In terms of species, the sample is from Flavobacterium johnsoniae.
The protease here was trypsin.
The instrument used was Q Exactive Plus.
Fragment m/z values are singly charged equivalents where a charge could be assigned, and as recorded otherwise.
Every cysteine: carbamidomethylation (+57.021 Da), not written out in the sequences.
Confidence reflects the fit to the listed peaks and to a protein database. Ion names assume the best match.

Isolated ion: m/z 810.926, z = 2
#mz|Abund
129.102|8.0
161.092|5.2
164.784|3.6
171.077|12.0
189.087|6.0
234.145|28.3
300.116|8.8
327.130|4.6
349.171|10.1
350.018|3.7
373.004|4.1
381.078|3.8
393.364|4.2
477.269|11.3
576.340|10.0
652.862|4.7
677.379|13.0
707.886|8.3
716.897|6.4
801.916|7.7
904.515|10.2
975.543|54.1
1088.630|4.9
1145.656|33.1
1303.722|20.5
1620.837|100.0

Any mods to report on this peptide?
No.

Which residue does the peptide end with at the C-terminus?
K, that is, lysine.

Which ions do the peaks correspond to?
234.145 y2 +SK | 349.171 y3 +D | 477.269 y4 +K | 576.340 y5 +V | 677.379 y6 +T | 904.515 y8 +NL | 975.543 y9 +A | 1088.630 y10 +I | 1145.656 y11 +G | 1303.722 y13 +GT | 716.897 y14 2+ +E | 189.087 b2 +ST | 129.102 y1-H2O | 707.886 y14-H2O 2+ | 171.077 b2-H2O | 300.116 b3-H2O | 161.092 a2 | 801.916 precursor-H2O 2+ | 1620.837 precursor

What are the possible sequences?
STEGTGIANLTVKDSK
Posterior probability: 99%